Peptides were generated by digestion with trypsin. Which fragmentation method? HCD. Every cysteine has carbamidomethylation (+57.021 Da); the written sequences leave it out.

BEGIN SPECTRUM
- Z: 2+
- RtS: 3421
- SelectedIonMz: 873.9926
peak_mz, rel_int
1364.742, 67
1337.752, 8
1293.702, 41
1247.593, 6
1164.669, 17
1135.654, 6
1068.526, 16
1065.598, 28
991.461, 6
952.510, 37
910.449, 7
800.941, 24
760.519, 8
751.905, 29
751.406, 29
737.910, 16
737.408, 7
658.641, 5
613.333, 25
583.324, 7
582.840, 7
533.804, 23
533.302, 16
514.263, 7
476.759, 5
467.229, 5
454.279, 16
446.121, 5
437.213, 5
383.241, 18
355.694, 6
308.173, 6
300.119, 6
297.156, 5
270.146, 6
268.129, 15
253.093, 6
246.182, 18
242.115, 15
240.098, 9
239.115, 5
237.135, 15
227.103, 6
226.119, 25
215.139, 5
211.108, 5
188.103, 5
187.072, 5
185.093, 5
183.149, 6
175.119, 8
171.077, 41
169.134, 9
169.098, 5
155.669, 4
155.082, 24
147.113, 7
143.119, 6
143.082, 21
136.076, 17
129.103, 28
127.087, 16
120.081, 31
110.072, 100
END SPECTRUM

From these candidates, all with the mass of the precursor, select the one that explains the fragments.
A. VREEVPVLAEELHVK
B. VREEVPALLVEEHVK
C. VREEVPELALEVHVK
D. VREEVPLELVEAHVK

D
Tally of matched b and y ions: 8 for A, 8 for B, 10 for C and 17 for D.

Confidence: 99%
Peak labels: 147.113 = y1 | 246.182 = y2 | 383.241 = y3 | 454.279 = y4 | 583.324 = y5 | 514.263 = b4 | 613.333 = b5 | 952.510 = b8 | 476.759 = b8(2+) | 1065.598 = b9 | 533.302 = b9(2+) | 1164.669 = b10 | 582.840 = b10(2+) | 1293.702 = b11 | 1364.742 = b12 | 751.406 = b13(2+) | 800.941 = b14(2+) | 129.103 = y1-H2O | 737.408 = y13-H2O(2+) | 237.135 = internal HV | 308.173 = internal AHV | 437.213 = internal VEAH | 110.072 = imm. H | 751.905 = b13(2+) M+1